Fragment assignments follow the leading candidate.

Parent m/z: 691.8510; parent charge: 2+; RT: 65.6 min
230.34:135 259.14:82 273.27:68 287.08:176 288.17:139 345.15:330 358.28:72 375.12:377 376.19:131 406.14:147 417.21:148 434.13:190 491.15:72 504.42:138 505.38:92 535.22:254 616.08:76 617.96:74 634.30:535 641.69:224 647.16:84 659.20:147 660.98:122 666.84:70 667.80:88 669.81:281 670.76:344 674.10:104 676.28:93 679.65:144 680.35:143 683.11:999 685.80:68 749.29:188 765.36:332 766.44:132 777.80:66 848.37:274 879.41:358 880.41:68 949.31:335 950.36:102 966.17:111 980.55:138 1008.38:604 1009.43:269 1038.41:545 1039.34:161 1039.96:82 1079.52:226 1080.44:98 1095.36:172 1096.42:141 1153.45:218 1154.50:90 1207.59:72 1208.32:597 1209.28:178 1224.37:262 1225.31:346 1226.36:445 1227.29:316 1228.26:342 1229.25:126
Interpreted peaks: y3 +AER = 375.12, y6 +MNE = 749.29, y7 +V = 848.37, y8 +T = 949.31, y9 +F = 1096.42, b1 +[TMT6plex]-G = 287.08, b2 +F = 434.13, b3 +T = 535.22, b4 +V = 634.30, b5 +M = 765.36, b6 +N = 879.41, b7 +E = 1008.38, b8 +A = 1079.52, a1 = 259.14, a2 = 406.14, parent-H2O^2 = 683.11, y3 13C = 376.19, b5 13C = 766.44, b6 13C = 880.41, y8 13C = 950.36, b7 13C = 1009.43, b8 13C = 1080.44
Candidate: [TMT6plex]-GFTVMNEAER
Confidence: 99%
Modified residues: a TMT 6/10/11-plex tag on the N-terminus | Molecular formula: C56[13C]4H96N15[15N]O19S | Monoisotopic mass: 1381.6863 Da | Precursor error: +0.8 ppm | Share of listed intensity explained: 44% | Cleavages seen: 8 of 9 | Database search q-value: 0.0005 | Observed mass: 1381.687 Da

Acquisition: The study covers Homo sapiens and Mus musculus. For digestion, trypsin was used. Peptides were fragmented with CID. Fragment masses are of low resolution, good to about 0.5 m/z.